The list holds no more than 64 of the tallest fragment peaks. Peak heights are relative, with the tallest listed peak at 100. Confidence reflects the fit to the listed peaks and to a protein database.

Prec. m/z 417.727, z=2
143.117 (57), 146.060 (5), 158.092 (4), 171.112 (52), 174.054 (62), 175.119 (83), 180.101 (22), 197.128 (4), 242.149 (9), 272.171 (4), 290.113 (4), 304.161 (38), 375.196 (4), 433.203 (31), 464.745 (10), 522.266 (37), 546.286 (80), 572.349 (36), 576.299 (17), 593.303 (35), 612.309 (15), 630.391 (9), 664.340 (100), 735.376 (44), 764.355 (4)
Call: VAAAFAER
Match probability: 99%
Molecular formula: C37H59N11O11
Explained intensity: 60%
Cleavages seen: 7 of 7
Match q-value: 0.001
Precursor neutral mass: 833.439 Da
Fragment assignments: 664.34 [y6]; 175.12 [y1]; 143.12 [a2]; 171.11 [b2]; 735.38 [y7]; 304.16 [y2]; 522.27 [y4]; 593.30 [y5]; 242.15 [b3]; 375.20 [y3]; 158.09 [y1-NH3]

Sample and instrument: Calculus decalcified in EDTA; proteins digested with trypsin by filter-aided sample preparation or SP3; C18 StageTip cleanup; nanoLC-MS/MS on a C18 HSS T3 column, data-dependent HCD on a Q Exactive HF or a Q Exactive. Sample details: organism: Homo sapiens; material: dental calculus (ancient). Digest: trypsin. The instrument in this experiment was Q Exactive HF.